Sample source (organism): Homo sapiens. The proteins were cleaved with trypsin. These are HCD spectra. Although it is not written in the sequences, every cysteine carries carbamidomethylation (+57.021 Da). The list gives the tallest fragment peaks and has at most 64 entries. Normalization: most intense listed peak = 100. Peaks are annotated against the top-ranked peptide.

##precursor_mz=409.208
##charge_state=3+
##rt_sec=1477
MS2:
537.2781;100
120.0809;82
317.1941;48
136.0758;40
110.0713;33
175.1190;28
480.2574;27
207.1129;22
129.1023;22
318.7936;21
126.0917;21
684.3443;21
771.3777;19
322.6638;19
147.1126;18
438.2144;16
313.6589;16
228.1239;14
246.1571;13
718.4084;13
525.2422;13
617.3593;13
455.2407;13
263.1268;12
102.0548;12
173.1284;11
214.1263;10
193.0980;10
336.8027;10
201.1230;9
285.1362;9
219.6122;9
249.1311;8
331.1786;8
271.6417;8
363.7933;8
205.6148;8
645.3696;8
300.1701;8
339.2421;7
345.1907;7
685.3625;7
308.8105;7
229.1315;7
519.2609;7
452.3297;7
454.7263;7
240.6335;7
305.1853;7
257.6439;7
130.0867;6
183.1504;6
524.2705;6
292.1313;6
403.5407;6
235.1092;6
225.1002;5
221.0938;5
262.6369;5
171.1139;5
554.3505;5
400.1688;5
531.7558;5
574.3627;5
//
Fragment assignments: 175.1190 -> y1; 246.1571 -> y2; 317.1941 -> y3; 480.2574 -> y4; 240.6335 -> y4^2; 537.2781 -> y5; 684.3443 -> y6; 771.3777 -> y7; 454.7263 -> y8^2; 171.1139 -> b1; 455.2407 -> b3; 228.1239 -> b3^2; 271.6417 -> b4^2; 229.1315 -> y2-NH3; 300.1701 -> b2-H2O; 438.2144 -> b3-NH3; 219.6122 -> b3-NH3^2; 524.2705 -> b4-H2O; 525.2422 -> b4-NH3; 262.6369 -> b4-H2O^2; 263.1268 -> b4-NH3^2; 403.5407 -> precursor-NH3^3; 193.0980 -> internal-GY-CO; 207.1129 -> internal-SF-CO; 221.0938 -> internal-GY; 225.1002 -> internal-HS; 235.1092 -> internal-SF; 285.1362 -> internal-FH; 292.1313 -> internal-SFG; 110.0713 -> H immonium; 120.0809 -> F immonium; 136.0758 -> Y immonium
First choice: [Acetyl]-KFHSFGYAAR (prob. 99%)
Modified residues: acetylation on the N-terminus
Theoretical neutral mass: 1224.6040 Da
Explained intensity: 65%
Backbone bonds with an ion: 9 of 9